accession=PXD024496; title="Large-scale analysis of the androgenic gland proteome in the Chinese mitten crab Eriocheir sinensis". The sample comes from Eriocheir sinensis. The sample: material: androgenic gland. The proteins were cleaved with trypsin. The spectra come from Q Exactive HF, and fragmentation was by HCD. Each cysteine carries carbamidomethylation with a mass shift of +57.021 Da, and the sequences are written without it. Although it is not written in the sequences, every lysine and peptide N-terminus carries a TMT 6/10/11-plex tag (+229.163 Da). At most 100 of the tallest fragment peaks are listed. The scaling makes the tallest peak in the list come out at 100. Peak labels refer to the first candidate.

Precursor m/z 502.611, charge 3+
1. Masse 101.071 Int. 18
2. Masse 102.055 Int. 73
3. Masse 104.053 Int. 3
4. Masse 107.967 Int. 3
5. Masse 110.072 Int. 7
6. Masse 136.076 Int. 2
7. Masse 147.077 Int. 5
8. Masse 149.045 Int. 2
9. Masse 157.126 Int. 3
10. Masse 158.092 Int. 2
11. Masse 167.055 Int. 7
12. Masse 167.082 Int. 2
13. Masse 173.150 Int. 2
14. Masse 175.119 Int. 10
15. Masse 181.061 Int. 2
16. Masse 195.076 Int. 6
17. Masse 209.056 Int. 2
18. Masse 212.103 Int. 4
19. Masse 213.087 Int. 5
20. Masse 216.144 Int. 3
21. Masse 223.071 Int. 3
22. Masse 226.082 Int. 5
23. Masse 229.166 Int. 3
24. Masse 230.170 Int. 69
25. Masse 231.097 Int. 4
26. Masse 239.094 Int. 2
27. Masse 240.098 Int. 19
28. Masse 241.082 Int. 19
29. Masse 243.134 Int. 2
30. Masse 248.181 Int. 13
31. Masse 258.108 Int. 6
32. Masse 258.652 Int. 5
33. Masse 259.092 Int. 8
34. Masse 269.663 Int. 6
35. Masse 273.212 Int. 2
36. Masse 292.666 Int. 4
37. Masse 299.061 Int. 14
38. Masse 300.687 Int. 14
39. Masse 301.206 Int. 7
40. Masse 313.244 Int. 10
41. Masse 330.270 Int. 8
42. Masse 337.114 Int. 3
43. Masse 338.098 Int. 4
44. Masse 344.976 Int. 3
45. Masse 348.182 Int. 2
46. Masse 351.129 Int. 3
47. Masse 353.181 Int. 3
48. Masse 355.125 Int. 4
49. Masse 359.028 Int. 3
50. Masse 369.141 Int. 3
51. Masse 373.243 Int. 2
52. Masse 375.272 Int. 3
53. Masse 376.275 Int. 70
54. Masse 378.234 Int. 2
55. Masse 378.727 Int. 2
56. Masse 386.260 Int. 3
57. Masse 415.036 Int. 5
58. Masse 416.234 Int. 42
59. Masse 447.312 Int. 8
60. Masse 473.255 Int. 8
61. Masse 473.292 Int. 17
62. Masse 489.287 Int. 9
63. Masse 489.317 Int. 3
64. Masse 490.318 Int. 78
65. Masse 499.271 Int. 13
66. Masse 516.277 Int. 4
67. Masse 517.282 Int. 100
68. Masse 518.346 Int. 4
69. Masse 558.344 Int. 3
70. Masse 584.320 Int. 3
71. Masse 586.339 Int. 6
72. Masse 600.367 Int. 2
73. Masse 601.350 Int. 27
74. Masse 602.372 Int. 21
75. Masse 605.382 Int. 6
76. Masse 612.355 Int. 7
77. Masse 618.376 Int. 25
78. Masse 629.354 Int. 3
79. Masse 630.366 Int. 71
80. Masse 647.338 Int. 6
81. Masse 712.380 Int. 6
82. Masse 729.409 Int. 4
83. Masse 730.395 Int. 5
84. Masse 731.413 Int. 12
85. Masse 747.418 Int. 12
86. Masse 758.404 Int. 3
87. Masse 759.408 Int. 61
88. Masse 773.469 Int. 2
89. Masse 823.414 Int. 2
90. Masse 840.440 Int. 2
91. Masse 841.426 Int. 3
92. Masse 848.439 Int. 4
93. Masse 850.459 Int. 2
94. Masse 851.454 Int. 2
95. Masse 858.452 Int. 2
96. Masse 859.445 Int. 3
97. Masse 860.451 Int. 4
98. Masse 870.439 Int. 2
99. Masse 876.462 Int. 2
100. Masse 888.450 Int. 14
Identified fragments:
376.275	y1 +K
490.318	y2 +N
618.376	y3 +Q
747.418	y4 +Q(deam)
876.462	y5 +E
301.206	b1 +A
416.234	b2 +D
517.282	b3 +T
630.366	b4 +L
759.408	b5 +E
888.450	b6 +Q(deam)
473.292	y2-NH3
600.367	y3-H2O
601.350	y3-NH3
729.409	y4-H2O
730.395	y4-NH3
858.452	y5-H2O
499.271	b3-H2O
612.355	b4-H2O
870.439	b6-H2O
273.212	a1
489.287	a3
602.372	a4
731.413	a5
860.451	a6
231.097	internal EQ(deam)-CO
241.082	internal EQ(deam)-H2O
243.134	internal LE
258.108	internal Q(deam)Q
259.092	internal EQ(deam)
101.071	imm. Q
102.055	imm. E
230.170	intact tag
Candidates:
- ADTLEQ(deam)QNK (confidence 0.99)
Molecular formula: C58[13C]8H110N14[15N]2O23 | Calculated monoisotopic mass: 1504.8139 Da | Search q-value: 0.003 | Protein match: Tropomyosin (A4URH3) | Location: 22-30 | Stretches of unproven order: none